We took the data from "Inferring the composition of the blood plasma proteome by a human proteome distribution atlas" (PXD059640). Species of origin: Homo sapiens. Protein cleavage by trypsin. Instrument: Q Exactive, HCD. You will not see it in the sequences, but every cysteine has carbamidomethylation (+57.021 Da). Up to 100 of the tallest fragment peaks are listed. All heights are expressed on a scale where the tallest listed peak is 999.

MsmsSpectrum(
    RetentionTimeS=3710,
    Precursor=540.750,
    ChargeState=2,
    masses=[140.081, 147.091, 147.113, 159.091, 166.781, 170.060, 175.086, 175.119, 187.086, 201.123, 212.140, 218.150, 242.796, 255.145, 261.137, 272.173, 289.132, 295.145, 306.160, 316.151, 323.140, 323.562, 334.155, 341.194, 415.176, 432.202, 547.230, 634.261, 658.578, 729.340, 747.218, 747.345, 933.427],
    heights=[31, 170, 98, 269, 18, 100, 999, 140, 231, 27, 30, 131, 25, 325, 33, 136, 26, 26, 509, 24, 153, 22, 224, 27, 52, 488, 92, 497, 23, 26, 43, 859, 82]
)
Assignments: y1+ +R at 175.119, y2+ +P at 272.173, y3+ +C at 432.202, y4+ +D at 547.230, y5+ +S at 634.261, y6+ +L at 747.345, y7+ +W at 933.427, b2+ +FW at 334.155, y2-NH3+ at 255.145, y3-NH3+ at 415.176, y6-H2O+ at 729.340, a2+ at 306.160, internal LS at 201.123, internal LSD at 316.151, imm(W) at 159.091
Suggested sequence: FWLSDCPR
Certainty: 99%
Modified residues: only the fixed ones
Theoretical neutral mass: 1079.4859 Da
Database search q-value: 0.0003
Species: Homo sapiens
Measured neutral mass: 1079.485 Da